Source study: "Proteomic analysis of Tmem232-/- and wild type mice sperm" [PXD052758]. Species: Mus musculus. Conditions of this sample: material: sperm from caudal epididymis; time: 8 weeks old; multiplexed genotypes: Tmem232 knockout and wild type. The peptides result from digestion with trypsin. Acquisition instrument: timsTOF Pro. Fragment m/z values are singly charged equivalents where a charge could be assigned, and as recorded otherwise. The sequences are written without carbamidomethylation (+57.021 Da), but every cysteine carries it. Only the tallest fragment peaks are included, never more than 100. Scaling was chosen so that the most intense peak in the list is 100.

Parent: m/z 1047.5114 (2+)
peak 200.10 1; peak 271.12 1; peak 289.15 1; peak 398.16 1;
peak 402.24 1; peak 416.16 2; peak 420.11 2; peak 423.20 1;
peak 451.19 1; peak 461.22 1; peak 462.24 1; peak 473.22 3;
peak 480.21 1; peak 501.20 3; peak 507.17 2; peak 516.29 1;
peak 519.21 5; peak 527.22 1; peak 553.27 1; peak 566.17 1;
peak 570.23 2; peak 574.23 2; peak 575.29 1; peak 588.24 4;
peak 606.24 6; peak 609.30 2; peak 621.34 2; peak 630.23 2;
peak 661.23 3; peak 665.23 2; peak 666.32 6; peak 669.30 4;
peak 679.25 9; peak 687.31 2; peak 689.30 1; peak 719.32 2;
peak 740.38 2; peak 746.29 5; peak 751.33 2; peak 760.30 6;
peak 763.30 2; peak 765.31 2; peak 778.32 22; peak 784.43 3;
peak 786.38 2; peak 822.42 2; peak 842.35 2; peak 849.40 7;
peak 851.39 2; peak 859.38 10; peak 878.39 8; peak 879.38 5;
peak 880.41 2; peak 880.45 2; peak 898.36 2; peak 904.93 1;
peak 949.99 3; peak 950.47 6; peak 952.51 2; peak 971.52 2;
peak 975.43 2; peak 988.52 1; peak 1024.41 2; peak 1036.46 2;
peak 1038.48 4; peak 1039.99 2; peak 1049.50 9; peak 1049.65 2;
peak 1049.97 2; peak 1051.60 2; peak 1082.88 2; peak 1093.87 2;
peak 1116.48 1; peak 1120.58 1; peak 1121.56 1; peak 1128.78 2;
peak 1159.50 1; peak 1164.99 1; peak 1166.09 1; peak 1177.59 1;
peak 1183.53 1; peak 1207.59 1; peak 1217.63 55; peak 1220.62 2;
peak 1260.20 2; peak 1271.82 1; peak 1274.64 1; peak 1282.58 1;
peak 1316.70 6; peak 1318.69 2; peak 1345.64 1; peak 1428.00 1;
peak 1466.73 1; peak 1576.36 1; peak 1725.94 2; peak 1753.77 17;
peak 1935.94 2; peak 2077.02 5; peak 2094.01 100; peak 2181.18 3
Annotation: 462.24 y4-H2O | 507.17 int SCCV | 519.21 b5 | 609.30 y5 | 661.23 b6-H2O | 666.32 y6 | 679.25 b6 | 760.30 b7-H2O | 778.32 b7 | 859.38 b8-H2O | 950.47 y9 | 1120.58 y11 | 1217.63 y12 | 1316.70 y13 | 1935.94 y18 | 2094.01 parent
Proposed sequence: SALSCCVVPGLANVGEYAAR
Match probability: 90%
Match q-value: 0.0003
Taxon: Mus musculus
Measured neutral mass: 2093.008 Da